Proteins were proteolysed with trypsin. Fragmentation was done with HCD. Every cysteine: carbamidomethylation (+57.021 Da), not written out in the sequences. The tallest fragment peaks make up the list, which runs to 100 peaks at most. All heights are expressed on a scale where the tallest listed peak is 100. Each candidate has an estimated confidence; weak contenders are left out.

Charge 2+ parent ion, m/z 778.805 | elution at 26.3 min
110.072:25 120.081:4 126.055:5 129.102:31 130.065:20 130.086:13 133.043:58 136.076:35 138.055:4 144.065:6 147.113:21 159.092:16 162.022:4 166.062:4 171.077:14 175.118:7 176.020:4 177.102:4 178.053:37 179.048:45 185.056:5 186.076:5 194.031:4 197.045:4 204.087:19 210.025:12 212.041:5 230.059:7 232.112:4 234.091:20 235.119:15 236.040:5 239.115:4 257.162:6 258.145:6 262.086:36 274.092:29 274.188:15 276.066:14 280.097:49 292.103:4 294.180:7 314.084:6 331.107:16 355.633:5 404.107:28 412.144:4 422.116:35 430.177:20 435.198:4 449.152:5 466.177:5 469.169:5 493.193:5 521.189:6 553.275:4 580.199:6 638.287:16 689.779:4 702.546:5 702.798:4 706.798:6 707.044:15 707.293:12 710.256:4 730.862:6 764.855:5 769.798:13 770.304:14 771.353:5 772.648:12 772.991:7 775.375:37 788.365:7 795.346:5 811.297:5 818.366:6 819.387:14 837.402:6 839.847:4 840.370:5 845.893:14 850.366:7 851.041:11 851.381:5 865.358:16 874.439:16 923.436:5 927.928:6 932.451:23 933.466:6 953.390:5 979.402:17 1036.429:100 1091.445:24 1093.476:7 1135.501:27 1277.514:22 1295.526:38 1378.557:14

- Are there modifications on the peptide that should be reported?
  No, none to report.

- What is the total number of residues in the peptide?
  It has 13 residues.

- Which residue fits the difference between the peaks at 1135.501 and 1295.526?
  Between the peaks lies a gap of 160.025, matching cysteine (C) with carbamidomethylation, for which the residue mass is 160.031.

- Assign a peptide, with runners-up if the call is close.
  CTCVGNGRGEWTC, high, 99%

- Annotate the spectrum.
  133.043 (a1), 159.092 (imm. W), 179.048 (y1), 234.091 (a2), 262.086 (b2), 280.097 (y2), 404.107 (b3-H2O), 422.116 (b3), 466.177 (y3), 493.193 (a4), 521.189 (b4), 689.779 (b12^2+), 769.798 (precursor-H2O^2+), 770.304 (precursor-NH3^2+), 865.358 (y7), 979.402 (y8), 1036.429 (y9), 1091.445 (b10), 1135.501 (y10), 1277.514 (b11), 1295.526 (y11), 1378.557 (b12)